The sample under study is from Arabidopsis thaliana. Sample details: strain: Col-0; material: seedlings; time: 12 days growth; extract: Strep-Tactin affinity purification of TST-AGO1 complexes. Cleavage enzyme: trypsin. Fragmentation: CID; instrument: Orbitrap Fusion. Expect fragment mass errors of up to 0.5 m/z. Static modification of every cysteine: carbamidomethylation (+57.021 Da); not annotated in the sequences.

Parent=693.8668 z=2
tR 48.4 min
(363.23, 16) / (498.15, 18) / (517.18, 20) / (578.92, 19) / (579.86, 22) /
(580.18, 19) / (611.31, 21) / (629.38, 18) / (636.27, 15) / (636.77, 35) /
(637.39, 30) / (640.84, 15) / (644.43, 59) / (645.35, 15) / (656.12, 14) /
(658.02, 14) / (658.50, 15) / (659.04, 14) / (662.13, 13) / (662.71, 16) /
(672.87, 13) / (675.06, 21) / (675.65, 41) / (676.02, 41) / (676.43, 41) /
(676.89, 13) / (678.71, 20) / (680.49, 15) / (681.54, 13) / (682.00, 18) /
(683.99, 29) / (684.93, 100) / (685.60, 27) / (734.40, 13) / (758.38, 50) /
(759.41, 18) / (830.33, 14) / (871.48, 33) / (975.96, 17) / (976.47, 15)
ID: EDGTLLNPAITSR
Confidence: 90%
Could also be: n/a
Chemical formula: C58H99N17O22
Error: +2.9 ppm
Share of listed intensity explained: 36%
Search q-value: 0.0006
Neutral mass: 1385.719 Da
Order taken from the database: E1-L5, P8-I10, T11-R13
Annotated peaks: y_3 at 363.23, b_5-H2O at 498.15, b_6-H2O at 611.31, b_6 at 629.38, y_6 at 644.43, y_6 M+1 at 645.35, precursor-H2O++ at 684.93, y_7 at 758.38, y_7 M+1 at 759.41, y_8 at 871.48